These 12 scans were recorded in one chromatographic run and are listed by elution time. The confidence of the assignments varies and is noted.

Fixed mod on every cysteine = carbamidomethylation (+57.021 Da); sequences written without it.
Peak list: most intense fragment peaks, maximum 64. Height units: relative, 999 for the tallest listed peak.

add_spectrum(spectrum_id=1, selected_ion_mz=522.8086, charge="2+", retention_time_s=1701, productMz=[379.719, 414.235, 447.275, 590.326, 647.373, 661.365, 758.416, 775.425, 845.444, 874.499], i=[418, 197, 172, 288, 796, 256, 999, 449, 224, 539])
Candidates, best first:
- GIVQSINVSK	high, 90%
Fragment annotation: y7-NH3+ at 758.416, y6+ at 647.373, y8+ at 874.499, y7+ at 775.425, internal-SINV at 414.235

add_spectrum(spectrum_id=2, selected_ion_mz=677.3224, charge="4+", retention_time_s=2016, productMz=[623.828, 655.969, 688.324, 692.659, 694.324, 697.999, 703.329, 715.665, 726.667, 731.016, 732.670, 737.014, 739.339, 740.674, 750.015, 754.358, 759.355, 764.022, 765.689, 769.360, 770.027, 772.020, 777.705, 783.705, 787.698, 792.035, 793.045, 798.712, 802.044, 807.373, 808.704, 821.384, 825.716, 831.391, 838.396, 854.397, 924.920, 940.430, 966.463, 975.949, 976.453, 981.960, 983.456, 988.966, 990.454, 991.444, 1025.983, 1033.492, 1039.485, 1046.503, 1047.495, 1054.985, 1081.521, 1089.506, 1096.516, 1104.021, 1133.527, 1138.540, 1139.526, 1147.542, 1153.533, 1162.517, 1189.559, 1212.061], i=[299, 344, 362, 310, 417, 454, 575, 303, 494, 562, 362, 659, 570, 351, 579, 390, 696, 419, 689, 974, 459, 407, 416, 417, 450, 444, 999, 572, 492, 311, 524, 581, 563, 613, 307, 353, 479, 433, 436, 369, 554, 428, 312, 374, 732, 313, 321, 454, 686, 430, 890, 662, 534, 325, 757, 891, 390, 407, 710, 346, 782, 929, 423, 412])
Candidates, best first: not identified

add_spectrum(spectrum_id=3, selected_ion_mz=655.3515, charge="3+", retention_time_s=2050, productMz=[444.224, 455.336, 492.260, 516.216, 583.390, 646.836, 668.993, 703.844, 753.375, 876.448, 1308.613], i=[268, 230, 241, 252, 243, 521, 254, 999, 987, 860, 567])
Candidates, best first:
- LVFVVAMASDKDHVSFAK	low, 60%
- something unlisted	low, 40%
Fragment annotation: y13++ at 703.844, y14++ at 753.375, y16++ at 876.448

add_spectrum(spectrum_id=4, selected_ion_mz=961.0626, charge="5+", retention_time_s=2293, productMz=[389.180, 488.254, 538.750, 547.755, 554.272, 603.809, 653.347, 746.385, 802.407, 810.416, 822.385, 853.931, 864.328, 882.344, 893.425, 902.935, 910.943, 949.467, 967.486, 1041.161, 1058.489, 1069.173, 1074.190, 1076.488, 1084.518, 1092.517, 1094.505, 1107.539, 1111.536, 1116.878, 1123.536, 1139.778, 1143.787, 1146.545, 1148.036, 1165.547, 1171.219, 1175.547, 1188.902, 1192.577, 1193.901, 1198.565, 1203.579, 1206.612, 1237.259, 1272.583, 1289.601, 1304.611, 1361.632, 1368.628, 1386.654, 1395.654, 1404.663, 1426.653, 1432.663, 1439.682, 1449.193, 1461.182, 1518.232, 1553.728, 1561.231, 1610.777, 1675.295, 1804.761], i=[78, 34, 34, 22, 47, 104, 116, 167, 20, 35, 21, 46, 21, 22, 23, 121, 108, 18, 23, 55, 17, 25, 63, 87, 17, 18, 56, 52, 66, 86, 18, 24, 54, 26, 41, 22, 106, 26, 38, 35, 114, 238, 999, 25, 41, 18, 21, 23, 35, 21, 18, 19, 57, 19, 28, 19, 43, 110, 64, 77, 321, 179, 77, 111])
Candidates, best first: no confident match

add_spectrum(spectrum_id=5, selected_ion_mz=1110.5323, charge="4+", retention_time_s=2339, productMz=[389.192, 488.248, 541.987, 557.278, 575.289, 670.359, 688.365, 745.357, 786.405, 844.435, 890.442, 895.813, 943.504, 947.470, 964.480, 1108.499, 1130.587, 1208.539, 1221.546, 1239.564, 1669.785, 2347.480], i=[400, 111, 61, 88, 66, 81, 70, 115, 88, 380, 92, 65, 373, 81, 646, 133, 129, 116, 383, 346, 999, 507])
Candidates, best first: no reliable match

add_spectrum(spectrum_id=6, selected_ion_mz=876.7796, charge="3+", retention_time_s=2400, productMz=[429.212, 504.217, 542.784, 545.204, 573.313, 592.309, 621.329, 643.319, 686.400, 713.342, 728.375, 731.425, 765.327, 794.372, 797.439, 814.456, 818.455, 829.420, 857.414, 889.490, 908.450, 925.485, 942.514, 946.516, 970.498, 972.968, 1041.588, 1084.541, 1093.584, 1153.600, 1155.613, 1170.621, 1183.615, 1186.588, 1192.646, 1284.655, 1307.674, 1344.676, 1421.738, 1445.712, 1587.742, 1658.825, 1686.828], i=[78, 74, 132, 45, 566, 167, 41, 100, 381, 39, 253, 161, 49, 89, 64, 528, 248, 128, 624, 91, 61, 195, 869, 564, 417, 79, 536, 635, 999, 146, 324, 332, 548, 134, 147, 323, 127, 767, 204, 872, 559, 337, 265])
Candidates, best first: none found

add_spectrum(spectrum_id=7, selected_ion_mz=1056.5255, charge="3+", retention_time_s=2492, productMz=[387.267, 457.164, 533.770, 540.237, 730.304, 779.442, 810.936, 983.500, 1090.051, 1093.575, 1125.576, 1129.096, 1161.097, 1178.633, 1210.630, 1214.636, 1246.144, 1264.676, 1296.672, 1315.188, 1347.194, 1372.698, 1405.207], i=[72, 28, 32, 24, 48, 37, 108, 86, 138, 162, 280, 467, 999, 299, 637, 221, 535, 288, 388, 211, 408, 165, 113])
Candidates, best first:
- GTNSDTTAVAANVVMDERQM[Oxidation]NALFLDLVR	moderate, 80%
- GTNSDTTAVAANVVM[Oxidation]DERQMNALFLDLVR	very low, 10%
Fragment annotation (best match): y20++ at 1161.097, y21++ at 1210.630, y22++ at 1246.144, y20-CH4SO++ at 1129.096, y24++ at 1347.194, y23++ at 1296.672, y21-CH4SO++ at 1178.633, y23-CH4SO++ at 1264.676, y19++ at 1125.576, y24-CH4SO++ at 1315.188, y19-CH4SO++ at 1093.575, y18++ at 1090.051, y13++ at 810.936, y16++ at 983.500, y3+ at 387.267, b8-H2O+ at 730.304, b5-H2O+ at 457.164

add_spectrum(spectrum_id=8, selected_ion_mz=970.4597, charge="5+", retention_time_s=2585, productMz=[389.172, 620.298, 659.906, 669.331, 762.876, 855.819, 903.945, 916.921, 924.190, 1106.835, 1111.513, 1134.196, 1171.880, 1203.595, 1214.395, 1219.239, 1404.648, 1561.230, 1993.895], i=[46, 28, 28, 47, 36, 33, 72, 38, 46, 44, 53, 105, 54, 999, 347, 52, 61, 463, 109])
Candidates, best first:
- FFYSFTCRDNLYLVMEYLNGGDLY[Phospho]SLLRNLGCLEEDIVR	very low, 20%
- FFYSFTCRDNLYLVMEY[Phospho]LNGGDLYSLLRNLGCLEEDIVR	very low, 20%
- FFY[Phospho]SFTCRDNLYLVMEYLNGGDLYSLLRNLGCLEEDIVR	very low, 5%
- FFYSFTCRDNLY[Phospho]LVMEYLNGGDLYSLLRNLGCLEEDIVR	very low, 5%
- something unlisted	low, 50%
Fragment annotation (best match): y10+ at 1203.595, y26++ at 1561.230

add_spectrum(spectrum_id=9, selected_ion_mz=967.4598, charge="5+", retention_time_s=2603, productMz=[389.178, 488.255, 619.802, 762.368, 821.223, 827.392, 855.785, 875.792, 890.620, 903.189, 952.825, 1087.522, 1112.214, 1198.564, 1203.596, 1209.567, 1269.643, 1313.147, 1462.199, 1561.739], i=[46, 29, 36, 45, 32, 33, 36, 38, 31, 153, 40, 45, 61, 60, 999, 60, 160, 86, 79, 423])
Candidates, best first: none found

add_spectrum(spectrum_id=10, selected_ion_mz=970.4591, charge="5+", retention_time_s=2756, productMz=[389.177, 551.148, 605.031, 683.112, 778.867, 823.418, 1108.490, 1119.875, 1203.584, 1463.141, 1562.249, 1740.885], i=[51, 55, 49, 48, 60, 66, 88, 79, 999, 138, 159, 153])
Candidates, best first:
- FFYSFTCRDNLY[Phospho]LVMEYLNGGDLYSLLRNLGCLEEDIVR	very low, 10%
- FFY[Phospho]SFTCRDNLYLVMEYLNGGDLYSLLRNLGCLEEDIVR	very low, 10%
- FFYSFTCRDNLYLVMEYLNGGDLY[Phospho]SLLRNLGCLEEDIVR	very low, 10%
- FFYSFTCRDNLYLVMEY[Phospho]LNGGDLYSLLRNLGCLEEDIVR	very low, 10%
- something unlisted	low, 60%
Fragment annotation (best match): y10+ at 1203.584

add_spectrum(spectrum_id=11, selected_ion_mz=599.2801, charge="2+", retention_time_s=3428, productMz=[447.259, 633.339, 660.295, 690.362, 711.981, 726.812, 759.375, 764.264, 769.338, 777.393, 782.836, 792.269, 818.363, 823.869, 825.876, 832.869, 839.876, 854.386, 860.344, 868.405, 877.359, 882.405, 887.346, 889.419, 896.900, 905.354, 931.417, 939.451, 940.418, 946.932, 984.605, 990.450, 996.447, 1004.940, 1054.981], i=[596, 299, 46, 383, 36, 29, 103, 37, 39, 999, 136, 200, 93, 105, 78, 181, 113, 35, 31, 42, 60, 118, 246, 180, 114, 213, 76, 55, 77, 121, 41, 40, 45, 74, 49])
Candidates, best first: no confident match

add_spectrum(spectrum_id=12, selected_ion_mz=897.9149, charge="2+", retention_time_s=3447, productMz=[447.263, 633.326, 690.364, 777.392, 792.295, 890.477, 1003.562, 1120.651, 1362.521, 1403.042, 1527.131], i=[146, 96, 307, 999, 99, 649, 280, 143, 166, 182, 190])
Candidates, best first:
- M[Oxidation]ALSTEKLLDFSDT[Phospho]K	very low, 25%
- M[Oxidation]ALSTEKLLDFS[Phospho]DTK	very low, 15%
- something unlisted	low, 60%
Fragment annotation (best match): b7+ at 777.392, b8+ at 890.477, b9+ at 1003.562, y6+ at 792.295

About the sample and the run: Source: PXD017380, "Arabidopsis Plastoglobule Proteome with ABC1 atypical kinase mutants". The sample derives from Arabidopsis thaliana. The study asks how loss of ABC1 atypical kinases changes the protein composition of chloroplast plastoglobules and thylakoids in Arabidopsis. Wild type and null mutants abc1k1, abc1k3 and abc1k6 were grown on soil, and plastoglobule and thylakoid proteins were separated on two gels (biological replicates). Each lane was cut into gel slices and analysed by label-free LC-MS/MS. Sample details: strain: Col-0; time: 2.5 weeks growth; medium: soil, 16 hour photoperiod. The proteins were cleaved with trypsin. For these measurements the instrument was Q Exactive.